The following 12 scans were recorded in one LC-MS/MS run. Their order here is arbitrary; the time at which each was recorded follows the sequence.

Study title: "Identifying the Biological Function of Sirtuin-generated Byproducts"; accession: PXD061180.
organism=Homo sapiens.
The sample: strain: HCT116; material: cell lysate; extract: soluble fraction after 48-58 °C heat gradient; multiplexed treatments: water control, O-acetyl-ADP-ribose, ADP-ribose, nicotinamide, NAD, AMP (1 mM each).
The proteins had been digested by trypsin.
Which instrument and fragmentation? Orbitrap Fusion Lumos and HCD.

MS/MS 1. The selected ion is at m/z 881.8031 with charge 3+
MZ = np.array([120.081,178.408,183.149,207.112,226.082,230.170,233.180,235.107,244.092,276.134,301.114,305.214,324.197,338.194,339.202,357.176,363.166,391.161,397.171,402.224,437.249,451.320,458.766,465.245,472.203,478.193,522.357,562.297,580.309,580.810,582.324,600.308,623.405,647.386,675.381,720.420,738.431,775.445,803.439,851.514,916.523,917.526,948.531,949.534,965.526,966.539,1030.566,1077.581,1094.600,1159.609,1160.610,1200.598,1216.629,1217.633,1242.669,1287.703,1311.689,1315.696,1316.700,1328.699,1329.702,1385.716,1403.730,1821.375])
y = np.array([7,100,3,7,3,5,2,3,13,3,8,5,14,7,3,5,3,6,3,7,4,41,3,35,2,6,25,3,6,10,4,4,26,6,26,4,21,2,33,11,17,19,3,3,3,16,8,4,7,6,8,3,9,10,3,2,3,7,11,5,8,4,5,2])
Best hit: [TMTpro]-C[Carbamidomethyl]PIQLNEGVSFQDLDTAK[TMTpro] (near certain)
Identified fragments: 451.32 [y1], 465.25 [b1], 803.44 [b4], 675.38 [b3], 623.41 [y3], 522.36 [y2], 738.43 [y4], 917.53 [b5 iso1], 916.52 [b5], 966.54 [y6], 244.09 [internal-NE], 1316.70 [b9 iso1], 851.51 [y5], 1217.63 [b8 iso1], 1216.63 [b8], 1030.57 [b6], 1160.61 [b7 iso1], 1329.70 [y9 iso1], 301.11 [internal-NEG], 1315.70 [b9], 207.11 [internal-SF-CO], 120.08 [imm. F], 1094.60 [y7], 391.16 [internal-FQD], 478.19 [internal-SFQD], 1159.61 [b7], 647.39 [a3], 1328.70 [y9], 357.18 [internal-LNE], 305.21 [tag ion], 720.42 [y4-H2O], 437.25 [a1], 1077.58 [y7-NH3], 1385.72 [b10-NH3], 226.08 [internal-NE-H2O], 276.13 [internal-FQ], 363.17 [internal-SFQ], 949.53 [y6-H2O iso1], 235.11 [internal-SF], 948.53 [y6-H2O], 339.20 [internal-PIQ], 562.30 [b2], 775.45 [a4], 472.20 [internal-QDLD], 1287.70 [a9]
RT: 73.3 min

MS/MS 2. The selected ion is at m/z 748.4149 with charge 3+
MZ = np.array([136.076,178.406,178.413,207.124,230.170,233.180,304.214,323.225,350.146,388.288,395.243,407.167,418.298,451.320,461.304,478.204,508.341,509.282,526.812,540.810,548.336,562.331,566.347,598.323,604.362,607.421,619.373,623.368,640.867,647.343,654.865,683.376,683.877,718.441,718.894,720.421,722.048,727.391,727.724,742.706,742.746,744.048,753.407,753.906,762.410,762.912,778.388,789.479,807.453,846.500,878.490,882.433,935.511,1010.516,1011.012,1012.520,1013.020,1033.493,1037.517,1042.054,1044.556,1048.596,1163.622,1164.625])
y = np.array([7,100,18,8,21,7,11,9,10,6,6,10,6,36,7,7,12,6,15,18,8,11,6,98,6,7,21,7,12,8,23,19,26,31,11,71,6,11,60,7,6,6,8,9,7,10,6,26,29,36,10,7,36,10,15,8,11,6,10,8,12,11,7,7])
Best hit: [TMTpro]-GVSAVAGPHDIGASPGDK[TMTpro] (near certain)
Identified fragments: 598.32 [b10^2+], 720.42 [y4], 451.32 [y1], 846.50 [b7], 935.51 [y7], 718.44 [b5], 807.45 [y5], 683.88 [b12^2+ iso1], 789.48 [b6], 654.87 [b11^2+], 619.37 [b4], 683.38 [b12^2+], 540.81 [b9^2+], 718.89 [b13^2+], 1048.60 [y8], 762.91 [b14^2+ iso1], 407.17 [internal-GPHD], 350.15 [internal-PHD], 878.49 [y6], 753.91 [b14-H2O^2+ iso1], 548.34 [b3], 753.41 [b14-H2O^2+], 623.37 [y3], 1164.63 [y9 iso1], 461.30 [b2], 1163.62 [y9], 762.41 [b14^2+], 566.35 [y2]
RT: 23.0 min

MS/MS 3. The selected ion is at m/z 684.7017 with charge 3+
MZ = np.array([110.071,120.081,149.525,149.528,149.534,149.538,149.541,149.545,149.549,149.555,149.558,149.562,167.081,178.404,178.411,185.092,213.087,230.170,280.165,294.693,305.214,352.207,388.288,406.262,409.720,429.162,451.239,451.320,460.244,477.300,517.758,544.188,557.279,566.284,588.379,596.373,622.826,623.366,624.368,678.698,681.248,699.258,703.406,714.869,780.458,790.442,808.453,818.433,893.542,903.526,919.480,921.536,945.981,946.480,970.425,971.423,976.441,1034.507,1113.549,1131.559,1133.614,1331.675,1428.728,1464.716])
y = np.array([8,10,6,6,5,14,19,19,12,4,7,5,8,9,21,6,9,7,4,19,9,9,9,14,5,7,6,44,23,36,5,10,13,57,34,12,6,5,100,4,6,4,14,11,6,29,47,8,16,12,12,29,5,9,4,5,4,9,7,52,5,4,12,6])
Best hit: [TMTpro]-TAFPSLPDTDDHK[TMTpro] (near certain)
Identified fragments: 624.37 [b3], 566.28 [y7^2+], 1131.56 [y7], 808.45 [b5], 451.32 [y1], 477.30 [b2], 588.38 [y2], 921.54 [b6], 790.44 [b5-H2O], 460.24 [y5^2+], 294.69 [y2^2+], 893.54 [a6], 406.26 [b1], 703.41 [y3], 557.28 [y7-H2O^2+], 1428.73 [y10], 596.37 [a3], 919.48 [y5], 903.53 [b6-H2O], 714.87 [y10^2+], 544.19 [internal-PDTDD], 120.08 [imm. F], 352.21 [y3^2+], 1034.51 [y6], 213.09 [internal-PD], 305.21 [tag ion], 110.07 [imm. H], 818.43 [y4], 167.08 [internal-PS-H2O], 1113.55 [y7-H2O], 429.16 [internal-PDTD], 185.09 [internal-PS], 681.25 [internal-PDTDDH], 1464.72 [b11], 780.46 [a5], 451.24 [y5-H2O^2+], 622.83 [y8^2+], 517.76 [y6^2+], 1133.61 [b8], 409.72 [y4^2+], 1331.68 [y9], 678.70 [parent-H2O^3+]
RT: 39.3 min

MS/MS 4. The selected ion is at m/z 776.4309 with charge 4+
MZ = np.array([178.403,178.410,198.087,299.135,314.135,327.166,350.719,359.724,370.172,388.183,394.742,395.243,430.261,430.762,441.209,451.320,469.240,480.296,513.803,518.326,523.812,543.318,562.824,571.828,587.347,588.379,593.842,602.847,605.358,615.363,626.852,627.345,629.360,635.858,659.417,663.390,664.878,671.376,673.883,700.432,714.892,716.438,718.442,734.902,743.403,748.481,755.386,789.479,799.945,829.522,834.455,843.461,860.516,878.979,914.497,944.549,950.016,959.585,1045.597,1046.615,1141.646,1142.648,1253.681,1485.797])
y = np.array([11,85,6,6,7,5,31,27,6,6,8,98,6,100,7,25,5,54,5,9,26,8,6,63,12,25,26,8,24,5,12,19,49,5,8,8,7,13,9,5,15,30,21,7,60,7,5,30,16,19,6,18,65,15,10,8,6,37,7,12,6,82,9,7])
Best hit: [TMTpro]-AAASLAAVSGTAAASLGSAQPTDLGAHK[TMTpro] (near certain)
Identified fragments: 1142.65 [y8], 860.52 [b7], 571.83 [y8^2+], 743.40 [y12^2+], 959.59 [b8], 789.48 [b6], 716.44 [y4], 451.32 [y1], 588.38 [y2], 605.36 [b4], 718.44 [b5], 627.35 [y9-NH3^2+], 829.52 [y5], 843.46 [y14^2+], 799.95 [y13^2+], 714.89 [y11^2+], 878.98 [y15^2+], 671.38 [y10^2+], 626.85 [y9-H2O^2+], 587.35 [b4-H2O], 1046.62 [b9], 914.50 [y16^2+], 518.33 [b3], 1253.68 [y9-NH3], 944.55 [y6], 659.42 [y3], 1045.60 [y7], 1485.80 [y12], 314.14 [internal-PTD], 950.02 [y17^2+], 562.82 [y8-H2O^2+], 834.46 [y14-H2O^2+], 327.17 [internal-QPT], 700.43 [b5-H2O], 635.86 [y9^2+]
RT: 66.0 min

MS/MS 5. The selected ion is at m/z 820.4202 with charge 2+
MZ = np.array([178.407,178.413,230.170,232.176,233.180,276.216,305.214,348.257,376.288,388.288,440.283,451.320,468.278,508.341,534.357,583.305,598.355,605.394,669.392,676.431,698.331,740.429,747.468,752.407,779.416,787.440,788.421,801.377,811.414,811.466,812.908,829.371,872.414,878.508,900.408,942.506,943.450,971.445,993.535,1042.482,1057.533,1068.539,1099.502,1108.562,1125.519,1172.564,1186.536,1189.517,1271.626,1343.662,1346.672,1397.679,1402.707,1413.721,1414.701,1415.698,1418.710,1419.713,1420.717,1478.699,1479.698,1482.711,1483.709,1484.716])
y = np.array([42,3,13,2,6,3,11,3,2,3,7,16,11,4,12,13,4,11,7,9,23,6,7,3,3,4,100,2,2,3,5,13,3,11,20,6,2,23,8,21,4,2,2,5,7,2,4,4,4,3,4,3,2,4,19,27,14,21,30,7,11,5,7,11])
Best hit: [TMTpro]-YDDMAAAM[Oxidation]K[TMTpro] (near certain)
Identified fragments: 788.42 [parent-CH4SO^2+], 698.33 [b3], 971.45 [b6], 1042.48 [b7], 900.41 [b5], 451.32 [y1], 583.31 [b2], 829.37 [b4], 534.36 [y2-CH4SO], 878.51 [y6-CH4SO], 605.39 [y3-CH4SO], 305.21 [tag ion], 468.28 [b1], 676.43 [y4-CH4SO], 993.54 [y7-CH4SO], 1125.52 [b8-CH4SO], 440.28 [a1], 669.39 [y3], 747.47 [y5-CH4SO], 942.51 [y6], 740.43 [y4], 1108.56 [y8-CH4SO], 598.36 [y2], 1057.53 [y7], 1189.52 [b8], 872.41 [a5], 811.47 [y5], 943.45 [a6], 801.38 [a4], 811.41 [parent-H2O^2+], 1172.56 [y8]
RT: 18.8 min

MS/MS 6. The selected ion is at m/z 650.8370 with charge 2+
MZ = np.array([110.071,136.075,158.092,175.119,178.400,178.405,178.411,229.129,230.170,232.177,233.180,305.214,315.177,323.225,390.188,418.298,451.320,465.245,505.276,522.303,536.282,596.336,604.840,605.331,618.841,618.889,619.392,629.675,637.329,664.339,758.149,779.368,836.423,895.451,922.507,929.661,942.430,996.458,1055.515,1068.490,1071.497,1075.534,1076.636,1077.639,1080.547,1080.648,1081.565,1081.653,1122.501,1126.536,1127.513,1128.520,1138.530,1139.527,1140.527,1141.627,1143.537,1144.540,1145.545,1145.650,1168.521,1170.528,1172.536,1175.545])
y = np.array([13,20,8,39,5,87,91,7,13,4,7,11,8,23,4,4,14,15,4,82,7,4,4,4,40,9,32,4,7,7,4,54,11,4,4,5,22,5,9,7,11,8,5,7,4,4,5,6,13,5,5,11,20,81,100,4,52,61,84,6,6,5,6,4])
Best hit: [TMTpro]-C[Carbamidomethyl]AQDYLAR (near certain)
Identified fragments: 522.30 [y4], 779.37 [b4], 175.12 [y1], 942.43 [b5], 136.08 [imm. Y], 465.25 [b1], 305.21 [tag ion], 836.42 [y7], 1055.52 [b6], 158.09 [y1-NH3], 229.13 [y2-NH3], 637.33 [y5], 536.28 [b2], 664.34 [b3], 505.28 [y4-NH3]
RT: 12.7 min

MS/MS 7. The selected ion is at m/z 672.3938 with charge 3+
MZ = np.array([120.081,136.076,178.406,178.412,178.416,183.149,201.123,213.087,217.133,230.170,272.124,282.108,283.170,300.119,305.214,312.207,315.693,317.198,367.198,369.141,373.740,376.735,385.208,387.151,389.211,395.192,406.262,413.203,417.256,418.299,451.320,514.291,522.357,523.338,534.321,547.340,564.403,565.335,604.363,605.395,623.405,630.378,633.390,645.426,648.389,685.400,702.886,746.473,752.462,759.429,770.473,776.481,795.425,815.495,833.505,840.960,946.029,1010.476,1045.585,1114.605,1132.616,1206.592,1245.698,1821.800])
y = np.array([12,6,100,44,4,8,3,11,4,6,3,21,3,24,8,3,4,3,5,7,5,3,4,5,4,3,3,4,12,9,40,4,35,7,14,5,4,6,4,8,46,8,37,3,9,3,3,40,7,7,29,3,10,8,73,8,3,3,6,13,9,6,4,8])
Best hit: [TMTpro]-TQVLSPDSLFTAK[TMTpro] (near certain)
Identified fragments: 833.51 [b5], 623.41 [y3], 451.32 [y1], 746.47 [b4], 633.39 [b3], 522.36 [y2], 770.47 [y4], 300.12 [internal-SPD], 282.11 [internal-SPD-H2O], 534.32 [b2], 1114.61 [b8-H2O], 120.08 [imm. F], 213.09 [internal-PD], 1132.62 [b8], 605.40 [a3], 815.50 [b5-H2O], 305.21 [tag ion], 752.46 [y4-H2O], 1045.59 [b7], 387.15 [internal-SPDS], 1245.70 [b9], 413.20 [internal-LSPD], 406.26 [b1], 376.74 [y4-H2O^2+], 201.12 [internal-LS], 312.21 [y3^2+]
RT: 75.5 min

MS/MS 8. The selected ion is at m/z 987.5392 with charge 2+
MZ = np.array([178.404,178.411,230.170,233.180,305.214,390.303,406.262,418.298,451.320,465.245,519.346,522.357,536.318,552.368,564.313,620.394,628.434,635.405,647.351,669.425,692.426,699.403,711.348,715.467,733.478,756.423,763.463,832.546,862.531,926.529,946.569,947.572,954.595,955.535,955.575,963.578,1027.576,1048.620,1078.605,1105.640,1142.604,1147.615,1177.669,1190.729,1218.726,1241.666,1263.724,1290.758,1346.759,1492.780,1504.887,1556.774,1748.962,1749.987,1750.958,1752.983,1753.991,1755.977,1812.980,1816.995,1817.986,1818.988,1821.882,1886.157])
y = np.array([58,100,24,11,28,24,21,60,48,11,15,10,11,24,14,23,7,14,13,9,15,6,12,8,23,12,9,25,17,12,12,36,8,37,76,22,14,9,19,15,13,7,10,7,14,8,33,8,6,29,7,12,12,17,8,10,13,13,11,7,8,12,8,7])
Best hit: [TMTpro]-LPLMEC[Carbamidomethyl]VQM[Oxidation]TK[TMTpro] (near certain)
Identified fragments: 418.30 [b1], 451.32 [y1], 955.54 [parent-CH4SO^2+], 1492.78 [y10-CH4SO], 305.21 [tag ion], 390.30 [a1], 552.37 [y2], 862.53 [y5-CH4SO], 635.41 [y3-CH4SO], 1556.77 [y10], 926.53 [y5], 763.46 [y4-CH4SO], 628.43 [b3], 1147.62 [b7], 699.40 [y3]
Probably co-isolated: [TMTpro]-TLTIVDTGIGM[Oxidation]TK[TMTpro] [z=2] - 519.35 [b2], 620.39 [b3], 733.48 [b4], 756.42 [y4], 832.55 [b5], 947.57 [b6], 1027.58 [y7], 1048.62 [b7], 1105.64 [b8], 1142.60 [y8], 1218.73 [b9], 1241.67 [y9]
RT: 65.8 min

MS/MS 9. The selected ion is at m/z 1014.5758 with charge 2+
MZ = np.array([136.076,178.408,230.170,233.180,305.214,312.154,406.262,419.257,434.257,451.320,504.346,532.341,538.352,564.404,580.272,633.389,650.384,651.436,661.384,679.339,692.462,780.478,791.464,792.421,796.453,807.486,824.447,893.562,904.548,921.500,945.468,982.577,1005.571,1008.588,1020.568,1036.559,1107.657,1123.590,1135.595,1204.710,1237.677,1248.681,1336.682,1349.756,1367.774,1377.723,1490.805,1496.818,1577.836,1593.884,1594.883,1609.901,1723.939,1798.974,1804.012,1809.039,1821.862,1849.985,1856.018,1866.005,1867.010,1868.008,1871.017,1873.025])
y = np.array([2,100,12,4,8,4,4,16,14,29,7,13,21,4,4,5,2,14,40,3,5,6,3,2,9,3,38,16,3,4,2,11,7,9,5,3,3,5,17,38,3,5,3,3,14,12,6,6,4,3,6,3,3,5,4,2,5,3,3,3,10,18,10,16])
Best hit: [TMTpro]-NIEYPVDLEISK[TMTpro] (near certain)
Identified fragments: 661.38 [b3], 1204.71 [y8], 824.45 [b4], 451.32 [y1], 538.35 [y2], 1135.60 [b7], 419.26 [b1], 893.56 [y5], 1367.77 [y9], 651.44 [y3], 532.34 [b2], 1377.72 [b9], 1008.59 [y6], 796.45 [y11-H2O^2+], 305.21 [tag ion], 1005.57 [parent-H2O^2+], 504.35 [a2], 1490.81 [b10], 1496.82 [y10], 780.48 [y4], 1020.57 [b6], 1248.68 [b8], 633.39 [a3], 312.15 [internal-PVD], 921.50 [b5], 1577.84 [b11], 1609.90 [y11], 1107.66 [y7], 1349.76 [y9-H2O], 136.08 [imm. Y]
RT: 68.8 min

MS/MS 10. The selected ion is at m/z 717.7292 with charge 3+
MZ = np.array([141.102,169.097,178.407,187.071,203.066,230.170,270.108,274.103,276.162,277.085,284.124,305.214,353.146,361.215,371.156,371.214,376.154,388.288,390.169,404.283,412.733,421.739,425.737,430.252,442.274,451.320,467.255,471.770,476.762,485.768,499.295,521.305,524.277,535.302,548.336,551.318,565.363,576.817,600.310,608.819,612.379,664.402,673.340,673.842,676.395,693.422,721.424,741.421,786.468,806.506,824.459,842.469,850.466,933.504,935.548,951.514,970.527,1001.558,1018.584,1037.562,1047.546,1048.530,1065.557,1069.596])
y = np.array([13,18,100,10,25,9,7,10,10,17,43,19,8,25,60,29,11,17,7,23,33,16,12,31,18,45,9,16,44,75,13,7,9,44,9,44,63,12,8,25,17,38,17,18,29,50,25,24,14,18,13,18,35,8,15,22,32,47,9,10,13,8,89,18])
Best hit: [TMTpro]-HGLETQVM[Oxidation]ELQNK[TMTpro] (near certain)
Identified fragments: 1065.56 [y6-NH3], 485.77 [b6^2+], 565.36 [y2], 693.42 [y3], 451.32 [y1], 535.30 [b7^2+], 476.76 [b6-H2O^2+], 412.73 [b5-H2O^2+], 970.53 [b6], 371.21 [b4^2+], 676.40 [y3-NH3], 608.82 [b8^2+], 741.42 [b4], 305.21 [tag ion], 673.84 [b9^2+ iso1], 1069.60 [b7], 806.51 [y4], 842.47 [b5], 442.27 [b1], 673.34 [b9^2+], 277.09 [internal-M[Oxidation]E], 612.38 [b3], 421.74 [b5^2+], 935.55 [y5], 824.46 [b5-H2O], 499.30 [b2], 376.15 [internal-VM[Oxidation]E], 548.34 [y2-NH3], 1018.58 [y6-CH4SO], 600.31 [b8-NH3^2+], 390.17 [internal-M[Oxidation]EL]
RT: 27.1 min

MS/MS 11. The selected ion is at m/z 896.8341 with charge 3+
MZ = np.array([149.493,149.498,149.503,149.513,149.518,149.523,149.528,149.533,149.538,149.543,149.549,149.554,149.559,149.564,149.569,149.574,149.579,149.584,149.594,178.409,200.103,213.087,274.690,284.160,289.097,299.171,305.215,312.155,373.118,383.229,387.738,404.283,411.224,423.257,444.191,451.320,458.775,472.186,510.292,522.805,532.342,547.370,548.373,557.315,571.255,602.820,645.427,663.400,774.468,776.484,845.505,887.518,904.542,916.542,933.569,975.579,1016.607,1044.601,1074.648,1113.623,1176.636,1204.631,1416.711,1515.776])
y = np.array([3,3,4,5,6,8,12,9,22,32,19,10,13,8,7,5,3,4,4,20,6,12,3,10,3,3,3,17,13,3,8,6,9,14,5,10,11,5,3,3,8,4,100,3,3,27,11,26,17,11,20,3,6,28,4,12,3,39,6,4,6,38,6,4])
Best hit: [TMTpro]-VQIEAAQC[Carbamidomethyl]PDVVVAQIDPK[TMTpro] (near certain)
Identified fragments: 548.37 [y2], 1044.60 [b7], 1204.63 [b8], 916.54 [b6], 663.40 [y3], 845.51 [b5], 312.16 [internal-PDV], 774.47 [b4], 373.12 [internal-C[Carbamidomethyl]PD], 213.09 [internal-PD], 975.58 [y6], 645.43 [b3], 776.48 [y4], 451.32 [y1], 411.22 [internal-PDVV], 532.34 [b2], 1176.64 [a8], 200.10 [internal-AQ], 1074.65 [y7], 404.28 [b1], 904.54 [y5], 1416.71 [b10], 472.19 [internal-C[Carbamidomethyl]PDV], 1515.78 [b11], 289.10 [internal-QC[Carbamidomethyl]], 887.52 [y5-NH3], 1016.61 [a7], 299.17 [internal-VAQ], 305.22 [tag ion], 510.29 [internal-PDVVV], 274.69 [y2^2+]
RT: 73.5 min

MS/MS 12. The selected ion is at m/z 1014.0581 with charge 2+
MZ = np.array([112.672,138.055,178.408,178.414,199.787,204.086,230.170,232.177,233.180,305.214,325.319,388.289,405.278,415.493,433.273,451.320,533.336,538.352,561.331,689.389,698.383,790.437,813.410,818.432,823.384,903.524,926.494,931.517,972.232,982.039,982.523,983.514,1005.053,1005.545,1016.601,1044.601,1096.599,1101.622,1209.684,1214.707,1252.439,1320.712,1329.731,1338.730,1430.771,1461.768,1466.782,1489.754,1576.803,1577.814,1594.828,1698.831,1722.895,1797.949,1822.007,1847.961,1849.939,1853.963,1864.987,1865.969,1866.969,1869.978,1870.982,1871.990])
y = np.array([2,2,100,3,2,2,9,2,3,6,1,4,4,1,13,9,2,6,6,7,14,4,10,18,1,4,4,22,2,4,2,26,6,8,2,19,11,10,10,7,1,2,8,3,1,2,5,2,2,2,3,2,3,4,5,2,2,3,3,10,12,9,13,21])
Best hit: [TMTpro]-QQQELLGLDC[Carbamidomethyl]SK[TMTpro] (near certain)
Identified fragments: 983.51 [y6], 931.52 [b5], 1044.60 [b6], 818.43 [b4], 698.38 [y3], 433.27 [b1], 1096.60 [y7], 1209.68 [y8], 813.41 [y4], 1101.62 [b7], 451.32 [y1], 1005.55 [parent-NH3^2+], 1329.73 [b9], 689.39 [b3], 1214.71 [b8], 538.35 [y2], 1005.05 [parent-H2O^2+], 305.21 [tag ion], 561.33 [b2], 1466.78 [y10], 903.52 [a5], 405.28 [a1], 926.49 [y5], 790.44 [a4], 1338.73 [y9], 1577.81 [y11-NH3], 1320.71 [y9-H2O], 1016.60 [a6], 1576.80 [b11], 533.34 [a2], 1489.75 [b10], 1461.77 [a10]
RT: 40.6 min